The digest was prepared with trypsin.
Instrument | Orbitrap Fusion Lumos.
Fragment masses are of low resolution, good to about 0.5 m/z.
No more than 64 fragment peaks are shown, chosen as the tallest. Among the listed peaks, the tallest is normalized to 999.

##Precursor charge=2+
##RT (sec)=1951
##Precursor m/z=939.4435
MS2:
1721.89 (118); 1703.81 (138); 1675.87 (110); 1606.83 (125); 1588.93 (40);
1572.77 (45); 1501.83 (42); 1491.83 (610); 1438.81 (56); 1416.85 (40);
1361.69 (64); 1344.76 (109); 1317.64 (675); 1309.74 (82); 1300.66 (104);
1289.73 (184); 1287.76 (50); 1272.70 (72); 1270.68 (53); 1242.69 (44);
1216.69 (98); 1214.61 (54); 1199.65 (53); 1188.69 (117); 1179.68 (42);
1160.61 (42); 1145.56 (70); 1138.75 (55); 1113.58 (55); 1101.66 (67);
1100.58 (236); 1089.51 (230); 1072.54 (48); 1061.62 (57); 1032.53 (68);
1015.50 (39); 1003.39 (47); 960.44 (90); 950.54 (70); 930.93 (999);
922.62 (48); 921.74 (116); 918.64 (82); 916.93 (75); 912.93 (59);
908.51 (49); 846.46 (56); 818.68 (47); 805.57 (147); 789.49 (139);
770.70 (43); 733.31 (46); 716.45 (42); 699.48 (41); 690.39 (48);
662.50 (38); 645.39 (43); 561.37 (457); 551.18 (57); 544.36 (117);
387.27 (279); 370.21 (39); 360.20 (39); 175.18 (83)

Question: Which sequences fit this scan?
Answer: RDDFGAALNEVEPSAMR
Confidence in the match: 99%

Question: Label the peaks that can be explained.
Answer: 175.18 = y1 +R, 561.37 = y5, 690.39 = y6 +E, 789.49 = y7 +V, 918.64 = y8 +E, 1032.53 = y9 +N, 1145.56 = y10 +L, 1216.69 = y11 +A, 1287.76 = y12 +A, 1344.76 = y13 +G, 1491.83 = y14 +F, 1606.83 = y15 +D, 1721.89 = y16 +D, 387.27 = b3 +RDD, 662.50 = b6 +FGA, 733.31 = b7 +A, 846.46 = b8 +L, 960.44 = b9 +N, 1089.51 = b10 +E, 1188.69 = b11 +V, 1317.64 = b12 +E, 1501.83 = b14 +PS, 1572.77 = b15 +A, 1703.81 = b16 +M, 360.20 = y3-NH3, 544.36 = y5-NH3, 1015.50 = y9-NH3, 1199.65 = y11-NH3, 1270.68 = y12-NH3, 1588.93 = y15-H2O, 370.21 = b3-NH3, 645.39 = b6-NH3, 716.45 = b7-NH3, 1072.54 = b10-NH3, 1300.66 = b12-NH3, 1061.62 = a10, 1160.61 = a11, 1289.73 = a12, 1675.87 = a16, 930.93 = precursor-H2O++

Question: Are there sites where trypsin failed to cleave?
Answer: 1, C-terminal to R1.

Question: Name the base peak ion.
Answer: The peak at m/z 930.93 is precursor-H2O++: the whole peptide after loss of water.